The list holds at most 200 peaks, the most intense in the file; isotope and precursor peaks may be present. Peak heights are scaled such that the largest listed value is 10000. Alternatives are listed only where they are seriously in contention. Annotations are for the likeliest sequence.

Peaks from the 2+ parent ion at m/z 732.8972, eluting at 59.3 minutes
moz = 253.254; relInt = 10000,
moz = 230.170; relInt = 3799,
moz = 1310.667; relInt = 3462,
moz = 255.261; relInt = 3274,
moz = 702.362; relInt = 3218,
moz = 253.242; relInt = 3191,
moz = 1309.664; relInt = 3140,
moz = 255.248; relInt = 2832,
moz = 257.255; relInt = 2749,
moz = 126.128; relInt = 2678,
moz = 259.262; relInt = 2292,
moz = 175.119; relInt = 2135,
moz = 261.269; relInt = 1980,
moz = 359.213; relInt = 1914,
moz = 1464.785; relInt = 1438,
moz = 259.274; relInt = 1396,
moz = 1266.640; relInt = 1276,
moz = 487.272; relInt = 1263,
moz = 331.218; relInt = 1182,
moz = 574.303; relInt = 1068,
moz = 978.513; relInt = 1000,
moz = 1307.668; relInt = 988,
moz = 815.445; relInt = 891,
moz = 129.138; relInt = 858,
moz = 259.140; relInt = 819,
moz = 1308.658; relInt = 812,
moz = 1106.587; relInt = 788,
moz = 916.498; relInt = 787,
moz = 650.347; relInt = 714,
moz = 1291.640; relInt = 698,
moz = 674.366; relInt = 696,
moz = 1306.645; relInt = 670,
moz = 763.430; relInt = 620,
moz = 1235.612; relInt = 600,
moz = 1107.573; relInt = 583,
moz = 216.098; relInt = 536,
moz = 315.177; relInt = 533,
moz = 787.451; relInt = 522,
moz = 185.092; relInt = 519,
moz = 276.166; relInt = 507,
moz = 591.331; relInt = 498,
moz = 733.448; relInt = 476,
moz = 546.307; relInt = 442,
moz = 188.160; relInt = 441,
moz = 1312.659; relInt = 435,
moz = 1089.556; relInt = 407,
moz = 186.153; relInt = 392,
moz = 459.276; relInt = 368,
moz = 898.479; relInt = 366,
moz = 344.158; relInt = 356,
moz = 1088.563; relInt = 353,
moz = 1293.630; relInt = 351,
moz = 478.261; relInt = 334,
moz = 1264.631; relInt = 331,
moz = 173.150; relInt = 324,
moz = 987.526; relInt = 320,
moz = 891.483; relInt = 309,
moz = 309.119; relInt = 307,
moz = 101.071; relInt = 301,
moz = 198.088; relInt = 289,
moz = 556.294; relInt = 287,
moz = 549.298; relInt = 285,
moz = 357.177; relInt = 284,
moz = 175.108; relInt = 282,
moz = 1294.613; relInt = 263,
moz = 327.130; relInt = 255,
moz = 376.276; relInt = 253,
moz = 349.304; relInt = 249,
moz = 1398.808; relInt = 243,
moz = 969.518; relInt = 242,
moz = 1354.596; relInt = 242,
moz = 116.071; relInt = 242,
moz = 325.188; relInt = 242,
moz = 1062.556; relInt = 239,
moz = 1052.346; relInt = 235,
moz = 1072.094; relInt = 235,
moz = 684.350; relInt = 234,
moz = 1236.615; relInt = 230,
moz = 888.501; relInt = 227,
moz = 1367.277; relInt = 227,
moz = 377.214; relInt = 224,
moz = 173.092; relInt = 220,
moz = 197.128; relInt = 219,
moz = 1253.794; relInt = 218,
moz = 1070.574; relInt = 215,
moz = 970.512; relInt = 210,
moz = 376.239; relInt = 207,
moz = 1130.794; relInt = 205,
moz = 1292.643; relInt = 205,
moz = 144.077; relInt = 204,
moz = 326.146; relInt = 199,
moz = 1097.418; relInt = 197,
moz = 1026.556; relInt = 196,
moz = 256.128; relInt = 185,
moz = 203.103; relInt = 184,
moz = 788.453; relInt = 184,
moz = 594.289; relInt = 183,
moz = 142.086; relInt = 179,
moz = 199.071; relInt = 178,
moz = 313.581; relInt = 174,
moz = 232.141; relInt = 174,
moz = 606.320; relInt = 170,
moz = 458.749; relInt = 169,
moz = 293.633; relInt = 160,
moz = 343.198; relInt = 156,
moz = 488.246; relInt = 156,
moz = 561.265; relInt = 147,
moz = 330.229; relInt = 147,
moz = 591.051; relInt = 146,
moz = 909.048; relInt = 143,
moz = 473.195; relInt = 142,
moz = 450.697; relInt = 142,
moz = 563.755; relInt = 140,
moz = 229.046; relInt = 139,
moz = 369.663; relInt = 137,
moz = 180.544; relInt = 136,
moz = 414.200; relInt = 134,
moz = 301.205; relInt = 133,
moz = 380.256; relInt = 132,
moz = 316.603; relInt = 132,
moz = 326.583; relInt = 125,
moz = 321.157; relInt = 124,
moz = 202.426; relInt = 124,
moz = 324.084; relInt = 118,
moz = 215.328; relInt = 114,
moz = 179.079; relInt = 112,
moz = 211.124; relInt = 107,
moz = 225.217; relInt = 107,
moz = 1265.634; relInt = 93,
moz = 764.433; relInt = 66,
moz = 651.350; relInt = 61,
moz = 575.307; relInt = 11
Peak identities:
175.119: y1
276.166: y2
377.214: y3
478.261: y4
549.298: y5
650.347: y6
763.430: y7
891.483: y8
978.513: y9
1106.587: y10
359.213: b1
487.272: b2
574.303: b3
702.362: b4
815.445: b5
916.498: b6
987.526: b7
259.140: y2-NH3
1089.556: y10-NH3
556.294: b3-H2O
684.350: b4-H2O
898.479: b6-H2O
969.518: b7-H2O
1070.574: b8-H2O
331.218: a1
459.276: a2
546.307: a3
674.366: a4
787.451: a5
888.501: a6
1464.785: precursor
325.188: internal QLT-H2O
326.146: internal QSQ-H2O
343.198: internal QLT
344.158: internal QSQ
101.071: imm. Q
230.170: cleaved tag
126.128: reporter ion
129.138: reporter ion
575.307: b3 M+1
651.350: y6 M+1
764.433: y7 M+1
788.453: a5 M+1
Rank 1: [TMT6plex]-EQSQLTATTTR (very strong, 99%)
PTMs: a TMT 6/10/11-plex tag on the N-terminus
Molecular formula: C57[13C]4H106N17[15N]O23
Error: +1.1 ppm
Explained intensity: 37%
Protein: Pre-mRNA-processing-splicing factor 8 (MGAL_10B064751, A0A8B6ECQ3)
Species: Mytilus galloprovincialis

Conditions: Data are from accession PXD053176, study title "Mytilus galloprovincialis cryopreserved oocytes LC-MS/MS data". Species: Mytilus galloprovincialis. Conditions of this sample: material: oocytes; multiplexed conditions: seawater control, DMSO 1.5 M, ethylene glycol 1.5 M, each cryoprotectant with flash freezing or monitored slow freezing; fraction: 2. The protease used was trypsin. Source instrument: LTQ Orbitrap Elite.